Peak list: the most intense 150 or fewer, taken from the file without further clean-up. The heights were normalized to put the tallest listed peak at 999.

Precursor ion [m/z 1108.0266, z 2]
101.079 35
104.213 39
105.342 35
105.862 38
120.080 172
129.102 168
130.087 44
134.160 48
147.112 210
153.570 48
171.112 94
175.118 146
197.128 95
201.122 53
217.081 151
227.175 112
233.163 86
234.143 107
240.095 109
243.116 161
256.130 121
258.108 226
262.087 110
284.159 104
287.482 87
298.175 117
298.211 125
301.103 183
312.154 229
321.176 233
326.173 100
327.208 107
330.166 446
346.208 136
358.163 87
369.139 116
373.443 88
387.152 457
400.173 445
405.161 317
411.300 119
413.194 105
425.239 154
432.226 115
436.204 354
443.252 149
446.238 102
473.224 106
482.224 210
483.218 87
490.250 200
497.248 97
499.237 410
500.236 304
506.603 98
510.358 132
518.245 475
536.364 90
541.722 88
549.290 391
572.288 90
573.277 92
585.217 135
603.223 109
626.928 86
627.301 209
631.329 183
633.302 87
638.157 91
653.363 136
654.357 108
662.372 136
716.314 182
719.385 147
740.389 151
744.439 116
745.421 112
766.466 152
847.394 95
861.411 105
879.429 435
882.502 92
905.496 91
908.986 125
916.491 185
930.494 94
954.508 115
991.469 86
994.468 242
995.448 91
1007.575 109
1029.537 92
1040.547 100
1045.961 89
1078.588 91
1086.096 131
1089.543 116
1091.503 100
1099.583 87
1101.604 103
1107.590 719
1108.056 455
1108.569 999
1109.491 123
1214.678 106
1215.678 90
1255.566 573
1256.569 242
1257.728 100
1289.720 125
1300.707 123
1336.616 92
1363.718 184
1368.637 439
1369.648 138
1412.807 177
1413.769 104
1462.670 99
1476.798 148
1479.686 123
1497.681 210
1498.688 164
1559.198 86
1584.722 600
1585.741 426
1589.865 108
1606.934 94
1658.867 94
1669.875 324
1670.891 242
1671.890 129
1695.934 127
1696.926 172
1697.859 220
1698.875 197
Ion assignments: {"1584.722": "y14", "1255.566": "y11", "518.245": "b5", "387.152": "b4-H2O", "330.166": "internal SEL", "1368.637": "y12", "879.429": "y8", "549.290": "y5", "436.204": "y4", "405.161": "b4", "1256.569": "y11 13C", "994.468": "y9", "321.176": "y3", "312.154": "internal SEL-H2O", "258.108": "b3-H2O", "1497.681": "y13", "147.112": "y1", "490.250": "a5", "631.329": "b6", "120.080": "F immonium", "129.102": "y1-H2O", "1498.688": "y13 13C", "443.252": "internal SELI", "719.385": "y7", "1369.648": "y12 13C", "662.372": "y6", "1479.686": "y13-H2O", "1089.543": "b10-H2O", "234.143": "y2", "861.411": "y8-H2O", "847.394": "b8", "1336.616": "b12", "130.087": "y1-NH3"}
Best match: STSELISELFNDC[Carbamidomethyl]GLLDSSK 99%
PTMs: carbamidomethylation on C13
Formula: C93H151N23O37S
Calculated monoisotopic mass: 2214.0362 Da
Explained intensity: 36%
Cleavages seen: 15 of 19
Observed mass: 2214.039 Da
Order not shown by the fragments: S1-E4, F10-N11

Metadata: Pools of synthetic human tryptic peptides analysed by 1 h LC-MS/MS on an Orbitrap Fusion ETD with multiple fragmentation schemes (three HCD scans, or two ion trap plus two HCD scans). Sample details: run type: standard. Ion dissociation was performed by HCD. Origin: chemical peptide synthesis.